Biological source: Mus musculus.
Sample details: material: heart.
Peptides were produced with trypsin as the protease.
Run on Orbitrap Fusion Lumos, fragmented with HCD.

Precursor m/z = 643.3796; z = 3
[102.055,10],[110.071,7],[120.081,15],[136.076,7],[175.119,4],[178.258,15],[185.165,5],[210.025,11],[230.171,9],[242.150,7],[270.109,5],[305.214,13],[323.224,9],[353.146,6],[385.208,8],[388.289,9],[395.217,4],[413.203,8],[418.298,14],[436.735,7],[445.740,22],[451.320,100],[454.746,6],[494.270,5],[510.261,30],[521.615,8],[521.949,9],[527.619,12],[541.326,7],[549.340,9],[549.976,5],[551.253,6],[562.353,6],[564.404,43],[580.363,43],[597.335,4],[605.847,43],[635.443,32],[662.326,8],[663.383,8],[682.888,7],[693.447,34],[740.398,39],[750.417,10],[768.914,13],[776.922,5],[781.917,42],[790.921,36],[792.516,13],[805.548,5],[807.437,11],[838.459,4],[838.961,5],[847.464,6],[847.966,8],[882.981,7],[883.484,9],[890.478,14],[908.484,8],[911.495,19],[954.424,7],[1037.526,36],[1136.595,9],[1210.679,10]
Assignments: 451.320 [y1]; 580.363 [y2]; 1037.526 [b8]; 693.447 [y3]; 890.478 [b7-H2O]; 418.298 [b1]; 305.214 [whole tag]; 792.516 [y4]; 807.437 [b6]; 102.055 [Imm-E]; 750.417 [b5]; 549.340 [b2]; 1136.595 [b9]; 663.383 [b4]; 908.484 [b7]; 562.353 [y2-H2O]
Top hit: (tmtpro)-IMGGSGTEVVLEK(tmtpro) (0.90)
Formula: C72[13C]14H148N16[15N]4O26S; Intensity explained: 36%; Protein match: Leucine zipper protein 1 (Luzp1, Q8R4U7); Measured neutral mass: 1927.117 Da; Order not shown by the fragments: none